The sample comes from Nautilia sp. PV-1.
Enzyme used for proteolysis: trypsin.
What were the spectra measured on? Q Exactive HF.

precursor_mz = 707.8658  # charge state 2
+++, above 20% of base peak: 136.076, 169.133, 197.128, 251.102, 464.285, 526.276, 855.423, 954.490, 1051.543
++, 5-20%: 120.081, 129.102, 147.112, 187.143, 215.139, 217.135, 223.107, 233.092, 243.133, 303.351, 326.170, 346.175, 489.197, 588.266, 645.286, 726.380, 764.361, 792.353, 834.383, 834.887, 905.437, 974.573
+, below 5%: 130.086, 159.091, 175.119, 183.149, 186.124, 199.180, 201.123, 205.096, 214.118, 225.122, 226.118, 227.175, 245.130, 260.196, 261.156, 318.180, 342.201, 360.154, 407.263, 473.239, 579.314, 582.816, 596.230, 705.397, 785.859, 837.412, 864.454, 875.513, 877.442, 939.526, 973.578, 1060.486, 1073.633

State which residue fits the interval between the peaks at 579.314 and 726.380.
Gap: 147.066 | Match: phenylalanine (F) | Residue mass: 147.068

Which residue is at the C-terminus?
Lysine, symbol K.

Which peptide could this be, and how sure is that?
YSIPVEFDGFIK (0.99)

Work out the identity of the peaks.
  120.081 immonium F
  129.102 y1-H2O
  130.086 y1-NH3
  136.076 immonium Y
  147.112 y1
  169.133 internal-PV-CO
  197.128 internal-PV
  201.123 internal-SI
  205.096 internal-GF
  223.107 a2
  233.092 b2-H2O
  251.102 b2
  260.196 y2
  318.180 internal-GFI
  326.170 internal-PVE
  346.175 b3-H2O
  407.263 y3
  464.285 y4
  473.239 internal-PVEF
  526.276 y9++
  579.314 y5
  582.816 y10++
  588.266 internal-PVEFD
  645.286 internal-PVEFDG
  726.380 y6
  837.412 y7-H2O
  855.423 y7
  954.490 y8
  1051.543 y9

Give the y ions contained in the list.
y1, y2, y3, y4, y5, y6, y7, y8, y9 and y10.